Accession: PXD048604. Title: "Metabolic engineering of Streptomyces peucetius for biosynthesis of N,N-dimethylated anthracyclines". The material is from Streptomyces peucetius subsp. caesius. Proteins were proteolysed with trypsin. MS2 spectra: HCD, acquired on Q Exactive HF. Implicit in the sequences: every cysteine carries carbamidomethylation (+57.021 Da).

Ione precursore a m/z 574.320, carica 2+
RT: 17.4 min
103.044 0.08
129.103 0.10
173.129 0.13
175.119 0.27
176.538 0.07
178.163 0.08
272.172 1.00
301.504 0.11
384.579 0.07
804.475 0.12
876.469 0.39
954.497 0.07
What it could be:
  TAVHPVRDPR | 0.60
  something else | 0.40
Precursor neutral mass: 1146.625 Da
Fragment assignments:
175.119  y1
272.172  y2
876.469  b8